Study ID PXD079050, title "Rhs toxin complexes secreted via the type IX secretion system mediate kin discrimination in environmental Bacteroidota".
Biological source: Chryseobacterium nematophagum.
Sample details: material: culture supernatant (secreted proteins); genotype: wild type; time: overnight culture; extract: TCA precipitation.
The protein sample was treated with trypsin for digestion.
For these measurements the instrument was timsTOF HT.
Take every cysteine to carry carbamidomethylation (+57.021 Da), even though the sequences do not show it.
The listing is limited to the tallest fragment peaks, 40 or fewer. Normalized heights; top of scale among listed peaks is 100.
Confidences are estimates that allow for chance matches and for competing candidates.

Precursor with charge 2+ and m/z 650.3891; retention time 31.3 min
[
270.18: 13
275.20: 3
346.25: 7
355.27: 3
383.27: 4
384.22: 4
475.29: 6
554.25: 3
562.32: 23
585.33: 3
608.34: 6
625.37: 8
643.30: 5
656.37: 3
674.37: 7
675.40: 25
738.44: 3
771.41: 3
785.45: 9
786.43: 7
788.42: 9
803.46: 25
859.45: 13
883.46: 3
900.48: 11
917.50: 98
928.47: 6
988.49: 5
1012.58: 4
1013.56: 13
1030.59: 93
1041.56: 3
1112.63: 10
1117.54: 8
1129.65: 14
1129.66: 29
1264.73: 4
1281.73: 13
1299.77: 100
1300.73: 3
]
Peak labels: 275.20: y2 +KK; 346.25: y3 +A; 475.29: y4 +E; 562.32: y5 +S; 675.40: y6 +L; 803.46: y7 +Q; 917.50: y8 +N; 1030.59: y9 +I; 1129.66: y10 +V; 270.18: b3 +GLV; 383.27: b4 +I; 625.37: b6 +NQ; 738.44: b7 +L; 785.45: y7-H2O; 786.43: y7-NH3; 900.48: y8-NH3; 1012.58: y9-H2O; 1013.56: y9-NH3; 1112.63: y10-NH3; 608.34: b6-NH3; 1299.77: prec
Possible sequences:
  GLVINQLSEAKK, 99%
Mods: none; Elemental formula: C57H102N16O18; Calculated monoisotopic mass: 1298.7558 Da; Bonds covered: 9 of 11; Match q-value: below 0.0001; From protein: Phosphoenolpyruvate carboxykinase (ATP) (pckA, A0A3M7LHN1); Organism: Chryseobacterium nematophagum